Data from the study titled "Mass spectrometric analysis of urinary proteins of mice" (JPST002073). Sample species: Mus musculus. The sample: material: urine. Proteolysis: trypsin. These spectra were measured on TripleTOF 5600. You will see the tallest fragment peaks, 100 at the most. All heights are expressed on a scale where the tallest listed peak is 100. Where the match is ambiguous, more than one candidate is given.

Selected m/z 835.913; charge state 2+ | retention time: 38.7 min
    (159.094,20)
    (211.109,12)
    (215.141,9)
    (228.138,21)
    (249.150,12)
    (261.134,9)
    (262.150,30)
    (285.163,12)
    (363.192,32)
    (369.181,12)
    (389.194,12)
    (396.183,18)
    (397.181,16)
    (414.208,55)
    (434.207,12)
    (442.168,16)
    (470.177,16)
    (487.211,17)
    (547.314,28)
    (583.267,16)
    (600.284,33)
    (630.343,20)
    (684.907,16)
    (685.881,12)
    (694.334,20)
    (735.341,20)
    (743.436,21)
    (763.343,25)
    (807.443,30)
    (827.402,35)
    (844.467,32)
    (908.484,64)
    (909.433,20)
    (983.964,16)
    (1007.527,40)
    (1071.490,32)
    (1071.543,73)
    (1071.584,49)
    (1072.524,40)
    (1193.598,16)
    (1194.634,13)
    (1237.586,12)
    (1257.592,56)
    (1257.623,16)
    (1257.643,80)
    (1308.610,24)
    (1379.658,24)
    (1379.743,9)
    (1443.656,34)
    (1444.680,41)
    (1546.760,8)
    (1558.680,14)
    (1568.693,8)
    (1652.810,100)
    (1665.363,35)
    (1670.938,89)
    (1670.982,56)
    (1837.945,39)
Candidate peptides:
1. INGEWYTIM(+15.99)LATDK	99%
Mods: oxidation on M9; Chemical formula: C75H115N17O24S; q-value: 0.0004; From protein: Major urinary protein 20 (Mup20, Q5FW60); Position in protein: 34-47; Measured neutral mass: 1669.811 Da; Residues the ladder does not order: I1-N2, G3-E4, T12-K14
Ions assigned: 159.094 imm(W) | 211.109 b2-NH3 | 228.138 b2 | 363.192 y3 | 396.183 b4-H2O | 547.314 y5 | 600.284 b5 | 694.334 y6 | 743.436 y7-CH4SO | 763.343 b6 | 807.443 y7 | 827.402 parent-NH3(2+) | 908.484 y8 | 1071.543 y9 | 1237.586 b10 | 1257.623 y10 | 1308.610 b11 | 1443.656 y12